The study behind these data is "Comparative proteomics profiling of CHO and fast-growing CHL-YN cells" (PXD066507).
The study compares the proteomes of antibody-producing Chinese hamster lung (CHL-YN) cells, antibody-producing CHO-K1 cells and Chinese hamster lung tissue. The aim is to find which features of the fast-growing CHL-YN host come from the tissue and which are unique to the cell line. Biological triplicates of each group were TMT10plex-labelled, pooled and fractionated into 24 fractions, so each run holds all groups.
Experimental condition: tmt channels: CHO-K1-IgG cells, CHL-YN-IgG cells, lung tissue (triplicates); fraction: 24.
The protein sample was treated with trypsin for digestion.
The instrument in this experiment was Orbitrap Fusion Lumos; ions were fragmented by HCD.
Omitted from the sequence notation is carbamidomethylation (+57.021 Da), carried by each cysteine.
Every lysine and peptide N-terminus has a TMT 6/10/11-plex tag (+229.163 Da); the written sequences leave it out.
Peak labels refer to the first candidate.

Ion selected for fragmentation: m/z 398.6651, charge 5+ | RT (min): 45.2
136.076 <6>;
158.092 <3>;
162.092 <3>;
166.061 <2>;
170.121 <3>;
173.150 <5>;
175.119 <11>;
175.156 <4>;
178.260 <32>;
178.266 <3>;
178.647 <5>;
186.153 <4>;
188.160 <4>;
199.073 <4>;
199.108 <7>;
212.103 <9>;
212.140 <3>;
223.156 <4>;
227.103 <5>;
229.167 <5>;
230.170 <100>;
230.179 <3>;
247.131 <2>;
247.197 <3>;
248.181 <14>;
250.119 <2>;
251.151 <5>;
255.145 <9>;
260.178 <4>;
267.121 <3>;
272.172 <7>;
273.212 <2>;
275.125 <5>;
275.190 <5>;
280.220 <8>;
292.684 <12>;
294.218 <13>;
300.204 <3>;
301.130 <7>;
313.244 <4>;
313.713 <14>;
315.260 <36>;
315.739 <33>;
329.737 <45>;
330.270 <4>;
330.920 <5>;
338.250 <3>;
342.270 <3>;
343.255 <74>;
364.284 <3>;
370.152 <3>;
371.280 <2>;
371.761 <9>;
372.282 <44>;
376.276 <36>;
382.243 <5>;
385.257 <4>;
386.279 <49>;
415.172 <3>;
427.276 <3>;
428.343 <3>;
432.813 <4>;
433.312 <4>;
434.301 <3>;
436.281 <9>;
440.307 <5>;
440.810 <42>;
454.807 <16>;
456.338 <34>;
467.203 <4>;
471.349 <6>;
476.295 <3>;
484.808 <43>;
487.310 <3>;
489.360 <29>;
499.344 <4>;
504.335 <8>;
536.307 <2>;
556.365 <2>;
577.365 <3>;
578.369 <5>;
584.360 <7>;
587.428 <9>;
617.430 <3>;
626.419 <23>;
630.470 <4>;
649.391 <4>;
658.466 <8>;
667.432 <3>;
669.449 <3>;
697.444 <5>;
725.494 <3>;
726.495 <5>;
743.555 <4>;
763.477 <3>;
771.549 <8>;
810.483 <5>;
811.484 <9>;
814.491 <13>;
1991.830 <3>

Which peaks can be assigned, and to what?
  175.12 y1
  272.17 y2
  385.26 y3
  371.76 y4 2+
  436.28 y5 2+
  484.81 y6 2+
  587.43 b1
  294.22 b1 2+
  658.47 b2
  329.74 b2 2+
  771.55 b3
  386.28 b3 2+
  454.81 b4 2+
  158.09 y1-NH3
  255.15 y2-NH3
  725.49 y4-NH3
  427.28 y5-H2O 2+
  476.30 y6-NH3 2+
  630.47 a2
  743.56 a3
  584.36 int(PEK)
  697.44 int(IPEK)
  230.17 whole tag

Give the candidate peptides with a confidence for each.
KALHIPEKLPR - almost certain, 99%

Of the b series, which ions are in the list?
b1, b2, b3 and b4.

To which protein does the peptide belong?
Carboxypeptidase (Ctsa, A0A8C2MCT4), residues 361 to 371; it is shared, with other genes numbering 1.

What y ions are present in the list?
y1, y2, y3, y4, y5 and y6.

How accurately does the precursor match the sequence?
A theoretical m/z of 398.6646 puts the error at +1.2 ppm.